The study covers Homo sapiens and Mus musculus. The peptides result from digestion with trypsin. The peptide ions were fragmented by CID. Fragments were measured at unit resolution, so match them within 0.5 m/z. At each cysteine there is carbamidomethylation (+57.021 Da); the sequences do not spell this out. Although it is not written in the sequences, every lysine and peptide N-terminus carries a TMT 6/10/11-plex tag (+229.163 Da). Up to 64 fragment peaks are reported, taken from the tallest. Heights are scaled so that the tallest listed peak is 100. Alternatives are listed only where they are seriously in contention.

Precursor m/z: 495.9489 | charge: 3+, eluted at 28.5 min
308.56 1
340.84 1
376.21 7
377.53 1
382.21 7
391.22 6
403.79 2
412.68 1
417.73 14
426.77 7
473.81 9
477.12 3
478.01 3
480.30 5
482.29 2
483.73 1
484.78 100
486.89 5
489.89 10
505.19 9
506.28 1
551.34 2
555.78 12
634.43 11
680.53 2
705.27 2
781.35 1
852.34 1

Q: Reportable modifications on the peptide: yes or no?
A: No, nothing to report.

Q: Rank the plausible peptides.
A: {"HLAETAEEK": 0.99}

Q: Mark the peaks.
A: 376.21 y1 | 505.19 y2 | 634.43 y3 | 480.30 b2 | 680.53 b4 | 781.35 b5 | 391.22 b5²⁺ | 426.77 b6²⁺ | 555.78 b8²⁺ | 382.21 b5-H2O²⁺ | 417.73 b6-H2O²⁺ | 482.29 b7-H2O²⁺ | 489.89 precursor-H2O³⁺ | 506.28 y2 13C

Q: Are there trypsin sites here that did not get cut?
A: None were missed.

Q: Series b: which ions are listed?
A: b2, b4, b5, b6 and b8.

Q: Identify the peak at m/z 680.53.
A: For m/z 680.53, the assignment is b4: the first 4 residues (HLAE), charge 1+.

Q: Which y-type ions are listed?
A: y1, y2 and y3.